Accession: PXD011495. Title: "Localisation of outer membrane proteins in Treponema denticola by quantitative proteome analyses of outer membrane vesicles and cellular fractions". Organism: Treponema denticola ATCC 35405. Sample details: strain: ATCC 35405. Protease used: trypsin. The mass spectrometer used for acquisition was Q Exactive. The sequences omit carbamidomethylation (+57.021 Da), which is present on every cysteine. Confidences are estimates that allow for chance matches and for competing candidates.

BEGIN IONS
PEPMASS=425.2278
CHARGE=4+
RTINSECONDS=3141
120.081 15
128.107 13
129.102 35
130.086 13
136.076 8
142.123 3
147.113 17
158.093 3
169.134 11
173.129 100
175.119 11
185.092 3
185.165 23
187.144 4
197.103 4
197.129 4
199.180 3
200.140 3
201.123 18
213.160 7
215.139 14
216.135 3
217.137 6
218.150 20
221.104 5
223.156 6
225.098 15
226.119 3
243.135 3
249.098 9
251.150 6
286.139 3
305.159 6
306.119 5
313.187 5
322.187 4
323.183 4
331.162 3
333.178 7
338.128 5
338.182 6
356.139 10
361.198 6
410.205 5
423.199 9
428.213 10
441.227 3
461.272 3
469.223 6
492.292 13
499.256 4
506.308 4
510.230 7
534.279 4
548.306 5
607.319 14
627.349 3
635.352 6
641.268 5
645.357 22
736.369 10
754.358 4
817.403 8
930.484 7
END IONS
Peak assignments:
| m/z | ion |
|---|---|
| 129.102 | y1-H2O |
| 130.086 | y1-NH3 |
| 147.113 | y1 |
| 173.129 | a2 |
| 200.140 | y2-H2O |
| 201.123 | b2 |
| 218.150 | y2 |
| 286.139 | int(LGD) |
| 313.187 | int(PSK) |
| 323.183 | y6^2+ |
| 331.162 | int(SKD) |
| 333.178 | y3 |
| 338.128 | int(MSH-H2O) |
| 338.182 | int(SHL) |
| 356.139 | int(MSH) |
| 423.199 | int(HLGD) |
| 428.213 | int(DPSK) |
| 461.272 | y4 |
| 469.223 | int(LMSH) |
| 534.279 | y10^2+ |
| 548.306 | y5 |
| 627.349 | y6-H2O |
| 645.357 | y6 |
| 817.403 | y8 |
| 930.484 | y9 |
Proposed sequence: SLVLMSHLGDPSKDAK, almost certain, 99%
Modified residues: none | Chemical formula: C73H124N20O24S | Calculated monoisotopic mass: 1696.8818 Da | Precursor error: +0.2 ppm | Matched intensity: 54% | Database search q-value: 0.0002 | Source protein: Phosphoglycerate kinase (pgk, P62421) | Location: 53-68 | Precursor neutral mass: 1696.882 Da | Residues whose order the peaks leave open: S1-L2, V3-S6, G9-D10